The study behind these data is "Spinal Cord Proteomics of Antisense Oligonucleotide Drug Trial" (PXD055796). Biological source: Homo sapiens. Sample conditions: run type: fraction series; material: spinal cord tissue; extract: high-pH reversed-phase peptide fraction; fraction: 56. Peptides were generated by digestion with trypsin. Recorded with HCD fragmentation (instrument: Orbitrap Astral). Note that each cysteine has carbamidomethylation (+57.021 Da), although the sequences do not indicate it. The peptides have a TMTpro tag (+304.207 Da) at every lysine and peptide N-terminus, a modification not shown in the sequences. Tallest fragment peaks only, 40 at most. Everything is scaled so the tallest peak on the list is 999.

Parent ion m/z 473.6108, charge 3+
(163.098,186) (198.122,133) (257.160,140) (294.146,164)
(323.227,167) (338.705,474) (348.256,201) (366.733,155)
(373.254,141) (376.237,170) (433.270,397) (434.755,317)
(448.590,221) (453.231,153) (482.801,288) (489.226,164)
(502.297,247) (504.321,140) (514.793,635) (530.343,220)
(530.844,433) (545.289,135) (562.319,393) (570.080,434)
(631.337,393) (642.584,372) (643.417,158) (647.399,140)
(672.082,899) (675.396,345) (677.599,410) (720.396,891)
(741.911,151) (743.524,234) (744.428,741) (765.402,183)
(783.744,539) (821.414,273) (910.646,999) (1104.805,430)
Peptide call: QEILEEVVR (confidence 99%)
Theoretical neutral mass: 1417.8101 Da
Precursor error: +0.3 ppm
Bonds covered: 6 of 8
Protein match: Ena/VASP-like protein (EVL, Q9UI08)
Species: Homo sapiens
Order taken from the database: V7-R9
Fragment matches: 744.428 = y6 | 433.270 = b1 | 562.319 = b2 | 631.337 = y5 | 675.396 = b3 | 502.297 = y4 | 373.254 = y3 | 647.399 = a3 | 257.160 = y2-NH3 | 545.289 = b2-NH3